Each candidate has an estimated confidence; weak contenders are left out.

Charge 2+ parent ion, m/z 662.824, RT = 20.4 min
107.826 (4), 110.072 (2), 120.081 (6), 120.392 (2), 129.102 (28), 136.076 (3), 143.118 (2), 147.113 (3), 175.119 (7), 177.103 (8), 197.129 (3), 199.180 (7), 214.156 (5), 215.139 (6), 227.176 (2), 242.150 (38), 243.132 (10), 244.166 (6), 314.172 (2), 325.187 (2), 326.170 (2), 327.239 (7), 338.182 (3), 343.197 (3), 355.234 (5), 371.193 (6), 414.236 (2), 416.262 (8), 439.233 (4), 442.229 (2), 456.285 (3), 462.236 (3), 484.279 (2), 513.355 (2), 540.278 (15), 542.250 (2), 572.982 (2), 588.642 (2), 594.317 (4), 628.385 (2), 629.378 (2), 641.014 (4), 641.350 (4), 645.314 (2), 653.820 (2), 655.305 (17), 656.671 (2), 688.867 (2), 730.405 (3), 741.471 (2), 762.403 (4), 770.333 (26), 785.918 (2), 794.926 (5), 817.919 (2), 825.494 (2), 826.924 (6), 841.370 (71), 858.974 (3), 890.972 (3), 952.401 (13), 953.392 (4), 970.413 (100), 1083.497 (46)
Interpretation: AGIIEADDTTYR
Probability correct: 0.99
Mods: none
Share of listed intensity explained: 73%
Bonds covered: 9 of 11
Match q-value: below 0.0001
Order not shown by the fragments: A1-I3
Peak identities: 970.413 [y8] | 841.370 [y7] | 1083.497 [y9] | 242.150 [b3] | 770.333 [y6] | 655.305 [y5] | 540.278 [y4] | 952.401 [y8-H2O] | 243.132 [IE internal] | 327.239 [a4] | 175.119 [y1] | 199.180 [II-CO internal] | 215.139 [IE-CO internal] | 355.234 [b4] | 214.156 [a3] | 953.392 [y8-NH3] | 439.233 [y3] | 456.285 [a5] | 338.182 [y2] | 136.076 [imm Y] | 227.176 [II internal] | 484.279 [b5] | 542.250 [y9 2+] | 653.820 [parent-H2O 2+] | 314.172 [IEA internal]

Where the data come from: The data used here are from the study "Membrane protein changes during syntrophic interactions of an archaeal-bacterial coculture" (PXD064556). Species in the dataset: Nitratidesulfovibrio vulgaris str. Hildenborough and Methanococcus maripaludis S2. The sample: treatment: monoculture; material: whole cells; medium: CCMA medium, anaerobic, 37 °C; time: stationary phase. Proteins were cut into peptides with trypsin. The instrument in this experiment was Orbitrap Exploris 480; ions were fragmented by HCD.